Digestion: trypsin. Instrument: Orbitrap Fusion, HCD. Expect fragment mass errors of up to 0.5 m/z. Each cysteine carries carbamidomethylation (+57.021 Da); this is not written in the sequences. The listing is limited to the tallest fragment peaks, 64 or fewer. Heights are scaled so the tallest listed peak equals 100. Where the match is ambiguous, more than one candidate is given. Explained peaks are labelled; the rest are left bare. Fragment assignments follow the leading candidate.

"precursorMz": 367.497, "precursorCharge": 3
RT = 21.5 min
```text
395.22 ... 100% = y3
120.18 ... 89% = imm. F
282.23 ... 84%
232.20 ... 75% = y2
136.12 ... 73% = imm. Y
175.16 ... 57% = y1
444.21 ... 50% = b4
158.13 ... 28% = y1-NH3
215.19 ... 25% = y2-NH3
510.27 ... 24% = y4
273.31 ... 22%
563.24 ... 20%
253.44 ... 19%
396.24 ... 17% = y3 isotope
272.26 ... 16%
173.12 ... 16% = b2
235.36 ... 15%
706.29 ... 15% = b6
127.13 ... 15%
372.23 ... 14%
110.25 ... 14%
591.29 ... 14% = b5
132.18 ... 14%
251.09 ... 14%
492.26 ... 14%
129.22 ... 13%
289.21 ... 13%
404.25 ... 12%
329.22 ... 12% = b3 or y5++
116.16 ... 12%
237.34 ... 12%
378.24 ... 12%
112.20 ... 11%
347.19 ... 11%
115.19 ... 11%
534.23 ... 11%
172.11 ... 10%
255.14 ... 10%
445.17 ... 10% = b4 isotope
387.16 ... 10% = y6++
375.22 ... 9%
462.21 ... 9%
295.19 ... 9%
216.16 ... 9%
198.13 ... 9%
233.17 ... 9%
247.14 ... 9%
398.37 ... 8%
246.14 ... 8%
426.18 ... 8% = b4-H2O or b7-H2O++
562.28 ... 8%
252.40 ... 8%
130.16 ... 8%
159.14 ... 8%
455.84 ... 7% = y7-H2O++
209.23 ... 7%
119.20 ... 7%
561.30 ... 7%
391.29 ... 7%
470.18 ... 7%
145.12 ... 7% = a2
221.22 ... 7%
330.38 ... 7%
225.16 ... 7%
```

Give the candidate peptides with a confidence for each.
GDRDFDYGR, 99%

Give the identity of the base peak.
That peak, m/z 395.22, is y3: the last 3 residues (YGR), charge 1+.

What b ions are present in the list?
b2, b4, b5 and b6.